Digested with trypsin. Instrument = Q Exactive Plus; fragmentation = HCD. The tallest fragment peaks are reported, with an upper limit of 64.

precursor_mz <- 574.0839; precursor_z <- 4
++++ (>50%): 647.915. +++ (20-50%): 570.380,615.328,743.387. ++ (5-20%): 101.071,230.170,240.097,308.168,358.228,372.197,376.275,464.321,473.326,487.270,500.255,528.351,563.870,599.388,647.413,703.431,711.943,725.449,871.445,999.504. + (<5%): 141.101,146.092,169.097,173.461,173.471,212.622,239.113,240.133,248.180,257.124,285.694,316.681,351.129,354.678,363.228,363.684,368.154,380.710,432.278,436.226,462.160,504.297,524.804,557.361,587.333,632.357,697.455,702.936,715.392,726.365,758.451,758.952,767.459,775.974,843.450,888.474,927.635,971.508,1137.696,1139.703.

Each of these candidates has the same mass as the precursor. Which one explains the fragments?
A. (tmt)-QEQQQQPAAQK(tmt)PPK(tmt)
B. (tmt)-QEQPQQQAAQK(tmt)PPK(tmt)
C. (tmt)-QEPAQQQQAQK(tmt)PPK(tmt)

Candidate A.

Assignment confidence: confident
Peak identities:
m/z 647.915: y8^2
m/z 615.328: b3
m/z 570.380: y3
m/z 743.387: b4
m/z 487.270: b2
m/z 563.870: y6^2
m/z 871.445: b5
m/z 725.449: int. PAAQK(tmt)
m/z 599.388: y7^2
m/z 230.170: whole tag
m/z 703.431: y9-NH3^2
m/z 358.228: b1
m/z 376.275: y1
m/z 999.504: b6
m/z 473.326: y2
m/z 101.071: Q immonium
m/z 711.943: y9^2
m/z 528.351: y5^2
m/z 464.321: y4^2
m/z 257.124: int. QQ
m/z 715.392: a4
m/z 432.278: y8^3
m/z 169.097: int. PA
m/z 843.450: a5
m/z 587.333: a3
m/z 285.694: y3^2
m/z 767.459: y10-NH3^2
m/z 557.361: int. AQK(tmt)
m/z 775.974: y10^2
m/z 971.508: a6
m/z 240.133: int. PAA
m/z 927.635: y4
m/z 141.101: int. PA-CO
m/z 726.365: b4-NH3